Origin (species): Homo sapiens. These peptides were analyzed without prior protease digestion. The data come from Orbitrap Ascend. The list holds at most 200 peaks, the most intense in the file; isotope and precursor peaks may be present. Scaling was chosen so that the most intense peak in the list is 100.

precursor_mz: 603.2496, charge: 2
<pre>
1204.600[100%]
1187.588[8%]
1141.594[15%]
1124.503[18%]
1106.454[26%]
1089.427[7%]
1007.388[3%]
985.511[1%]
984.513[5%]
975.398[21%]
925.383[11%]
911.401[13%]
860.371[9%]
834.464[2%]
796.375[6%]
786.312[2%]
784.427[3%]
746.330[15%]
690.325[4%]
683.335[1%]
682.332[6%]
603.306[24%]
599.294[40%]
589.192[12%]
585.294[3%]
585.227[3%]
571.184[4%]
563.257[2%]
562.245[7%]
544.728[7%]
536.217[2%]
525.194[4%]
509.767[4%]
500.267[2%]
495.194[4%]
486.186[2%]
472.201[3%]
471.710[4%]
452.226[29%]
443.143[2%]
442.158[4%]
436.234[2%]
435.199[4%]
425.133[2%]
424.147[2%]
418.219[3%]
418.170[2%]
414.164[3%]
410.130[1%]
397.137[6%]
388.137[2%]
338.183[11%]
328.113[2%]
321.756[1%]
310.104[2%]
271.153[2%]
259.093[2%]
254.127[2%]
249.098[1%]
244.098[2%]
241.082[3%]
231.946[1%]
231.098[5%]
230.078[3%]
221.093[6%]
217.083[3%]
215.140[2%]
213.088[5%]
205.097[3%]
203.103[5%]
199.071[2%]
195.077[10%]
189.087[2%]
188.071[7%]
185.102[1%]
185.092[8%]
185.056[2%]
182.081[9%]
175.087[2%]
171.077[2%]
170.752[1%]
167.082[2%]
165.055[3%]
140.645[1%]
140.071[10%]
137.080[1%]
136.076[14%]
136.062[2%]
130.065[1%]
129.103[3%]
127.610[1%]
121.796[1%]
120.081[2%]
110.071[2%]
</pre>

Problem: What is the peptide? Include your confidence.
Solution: ETDNM[Oxidation]FNRY
Posterior probability: 0.99

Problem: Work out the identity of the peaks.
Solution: y1 +Y 182.081; y2 +R 338.183; y3 +N 452.226; y4 +F 599.294; y5 +M[Oxidation] 746.330; y6 +N 860.371; y7 +D 975.398; b2 +ET 231.098; y3-NH3 435.199; y5-CH4SO 682.332; y6-CH4SO 796.375; y7-CH4SO 911.401; b2-H2O 213.088; b3-H2O 328.113; b4-H2O 442.158; b4-NH3 443.143; b5-H2O 589.192; b8-NH3 1007.388; a2 203.103; int FNR 418.219; Imm-F 120.081; Imm-Y 136.076; Imm-Y 13C 137.080; y5-CH4SO 13C 683.335

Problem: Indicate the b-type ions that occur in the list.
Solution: b2.

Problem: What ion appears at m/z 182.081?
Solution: m/z 182.081 is labelled y1, which refers to the last residue (Y), charge 1+.

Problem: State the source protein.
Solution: Beta-mannosidase (MANBA, O00462), residues 118 to 126.